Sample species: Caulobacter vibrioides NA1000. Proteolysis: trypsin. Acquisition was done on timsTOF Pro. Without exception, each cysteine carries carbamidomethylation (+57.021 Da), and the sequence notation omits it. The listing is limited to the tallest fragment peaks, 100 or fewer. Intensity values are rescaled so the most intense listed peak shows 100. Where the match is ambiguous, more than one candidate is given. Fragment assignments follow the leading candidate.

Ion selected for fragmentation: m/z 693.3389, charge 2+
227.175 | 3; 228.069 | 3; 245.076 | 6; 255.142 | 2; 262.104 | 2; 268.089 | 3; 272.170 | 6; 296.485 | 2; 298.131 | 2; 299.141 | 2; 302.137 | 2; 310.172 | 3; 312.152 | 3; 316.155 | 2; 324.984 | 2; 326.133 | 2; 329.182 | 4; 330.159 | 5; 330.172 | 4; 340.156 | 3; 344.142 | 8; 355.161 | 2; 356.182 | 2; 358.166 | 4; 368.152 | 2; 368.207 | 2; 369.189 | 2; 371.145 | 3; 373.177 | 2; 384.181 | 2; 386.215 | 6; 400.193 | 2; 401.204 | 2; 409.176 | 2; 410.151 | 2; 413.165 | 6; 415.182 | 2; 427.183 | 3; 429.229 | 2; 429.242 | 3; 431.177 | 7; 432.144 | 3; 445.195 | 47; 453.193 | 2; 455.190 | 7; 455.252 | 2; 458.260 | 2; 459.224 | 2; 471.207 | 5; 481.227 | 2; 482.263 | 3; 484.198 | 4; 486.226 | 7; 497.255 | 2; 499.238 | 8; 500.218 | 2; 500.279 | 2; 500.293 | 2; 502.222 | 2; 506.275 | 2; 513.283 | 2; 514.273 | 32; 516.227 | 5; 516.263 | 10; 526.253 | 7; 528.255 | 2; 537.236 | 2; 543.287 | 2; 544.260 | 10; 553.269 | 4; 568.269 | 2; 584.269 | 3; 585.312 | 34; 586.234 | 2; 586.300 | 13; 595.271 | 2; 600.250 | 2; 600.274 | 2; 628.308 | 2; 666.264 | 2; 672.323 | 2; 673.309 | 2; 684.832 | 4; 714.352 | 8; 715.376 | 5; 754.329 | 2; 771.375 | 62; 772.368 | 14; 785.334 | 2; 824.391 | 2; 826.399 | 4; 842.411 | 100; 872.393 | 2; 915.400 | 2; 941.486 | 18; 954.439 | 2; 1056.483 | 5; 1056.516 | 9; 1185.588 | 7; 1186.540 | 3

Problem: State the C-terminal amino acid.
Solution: Arginine (R)

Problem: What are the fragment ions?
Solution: y2+ +PR (272.17) | y3+ +N (386.22) | y5+ +GA (514.27) | y6+ +A (585.31) | y7+ +E (714.35) | y8+ +G (771.38) | y9+ +A (842.41) | y10+ +V (941.49) | y11+ +D (1056.52) | b3+ +SLE (330.17) | b4+ +D (445.20) | b5+ +V (544.26) | b7+ +AG (672.32) | b9+ +EA (872.39) | y2-NH3+ (255.14) | y3-H2O+ (368.21) | y3-NH3+ (369.19) | y5-NH3+ (497.26) | y9-H2O+ (824.39) | y12-H2O++ (584.27) | b3-H2O+ (312.15) | b4-H2O+ (427.18) | b5-H2O+ (526.25) | a5+ (516.26) | precursor-NH3++ (684.83) | internal-ED (245.08) | internal-EDVA (415.18)

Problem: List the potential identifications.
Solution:
#1 SLEDVAGEAGANPR: almost certain, 99%

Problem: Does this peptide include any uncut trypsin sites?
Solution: No.

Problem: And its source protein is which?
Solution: TolQ protein (tolQ, A0A0H3CBC4), residues 67 to 80.